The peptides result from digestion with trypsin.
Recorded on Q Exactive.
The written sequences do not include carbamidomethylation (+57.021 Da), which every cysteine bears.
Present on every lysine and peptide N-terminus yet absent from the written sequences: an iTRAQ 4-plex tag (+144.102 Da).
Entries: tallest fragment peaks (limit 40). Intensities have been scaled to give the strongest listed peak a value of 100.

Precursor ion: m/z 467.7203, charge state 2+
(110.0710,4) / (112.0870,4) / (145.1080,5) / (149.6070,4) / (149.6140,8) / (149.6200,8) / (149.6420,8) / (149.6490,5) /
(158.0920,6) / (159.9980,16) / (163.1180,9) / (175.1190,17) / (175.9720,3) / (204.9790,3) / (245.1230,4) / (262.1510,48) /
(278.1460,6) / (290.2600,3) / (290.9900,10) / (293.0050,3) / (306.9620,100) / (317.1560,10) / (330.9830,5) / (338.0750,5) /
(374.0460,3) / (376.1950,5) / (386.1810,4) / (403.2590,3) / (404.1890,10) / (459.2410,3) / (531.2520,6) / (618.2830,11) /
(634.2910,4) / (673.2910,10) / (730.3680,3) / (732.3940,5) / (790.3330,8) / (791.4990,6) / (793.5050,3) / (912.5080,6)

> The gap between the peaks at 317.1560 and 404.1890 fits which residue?
Peak-to-peak difference 87.0330; matches serine (S), residue mass 87.0320.

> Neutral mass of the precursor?
That works out to 933.426 Da: (m/z − 1.00728) × 2.

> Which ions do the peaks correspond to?
175.1190 y1+ +R; 262.1510 y2+ +S; 531.2520 y5+ +PGD; 618.2830 y6+ +S; 317.1560 b2+ +GD; 404.1890 b3+ +S; 673.2910 b6+ +PGD; 158.0920 y1-NH3+; 245.1230 y2-NH3+; 386.1810 b3-H2O+; 376.1950 a3+; 112.0870 imm. R-NH3; 145.1080 intact tag

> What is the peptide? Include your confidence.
{"GDSPGDSR": "95%"}

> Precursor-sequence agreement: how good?
Theoretical m/z 467.7210; mass error -1.4 ppm.

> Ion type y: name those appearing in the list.
y1, y2, y5 and y6.